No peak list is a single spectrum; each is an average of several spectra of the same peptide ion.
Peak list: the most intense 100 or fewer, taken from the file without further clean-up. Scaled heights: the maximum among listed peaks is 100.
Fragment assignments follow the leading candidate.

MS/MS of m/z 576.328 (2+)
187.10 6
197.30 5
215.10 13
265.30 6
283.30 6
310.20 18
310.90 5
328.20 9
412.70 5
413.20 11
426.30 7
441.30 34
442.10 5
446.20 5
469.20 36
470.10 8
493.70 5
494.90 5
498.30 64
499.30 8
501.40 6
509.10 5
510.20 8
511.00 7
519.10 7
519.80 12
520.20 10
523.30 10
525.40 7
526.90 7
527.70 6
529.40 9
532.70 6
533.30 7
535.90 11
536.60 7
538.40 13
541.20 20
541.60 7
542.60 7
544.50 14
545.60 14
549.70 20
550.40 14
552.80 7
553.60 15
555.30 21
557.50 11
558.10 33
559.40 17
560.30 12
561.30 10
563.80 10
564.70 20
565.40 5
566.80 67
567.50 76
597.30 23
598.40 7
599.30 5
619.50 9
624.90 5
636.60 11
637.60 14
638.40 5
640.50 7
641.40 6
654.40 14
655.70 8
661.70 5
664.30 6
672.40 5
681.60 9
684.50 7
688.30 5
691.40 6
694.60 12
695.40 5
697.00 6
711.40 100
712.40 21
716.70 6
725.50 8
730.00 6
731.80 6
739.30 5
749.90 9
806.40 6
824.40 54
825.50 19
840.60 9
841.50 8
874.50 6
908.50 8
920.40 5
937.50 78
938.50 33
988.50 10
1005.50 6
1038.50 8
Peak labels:
| m/z | ion |
|---|---|
| 498.30 | y4 |
| 597.30 | y5 |
| 824.40 | y7 |
| 412.70 | y7++ |
| 937.50 | y8 |
| 469.20 | y8++ |
| 1038.50 | y9 |
| 519.80 | y9++ |
| 215.10 | b2 |
| 328.20 | b3 |
| 555.30 | b5 |
| 654.40 | b6 |
| 1005.50 | b9 |
| 806.40 | y7-H2O |
| 310.20 | b3-H2O |
| 538.40 | b5-NH3 |
| 988.50 | b9-NH3 |
| 187.10 | a2 |
| 441.30 | b4 or y3 |
| 711.40 | y6 or b7 |
| 567.50 | p-H2O++ |
| 499.30 | y4 M+1 |
| 598.40 | y5 M+1 |
| 825.50 | y7 M+1 |
| 938.50 | y8 M+1 |
Proposed sequence: ITLLNVGFM(+15.99)K 0.99
Modified residues: oxidation on M9 | Molecular formula: C53H90N12O14S | Calculated mass: 1150.6420 Da | Source protein: ADP-ribosylation factor guanine nucleotide-exchange factor sec72 (sec72, Q9P7V5) | Species: Schizosaccharomyces pombe

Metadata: The specimen is from Schizosaccharomyces pombe. Fragmentation = CID. Low-resolution MS/MS; allow 0.5 m/z on fragment masses.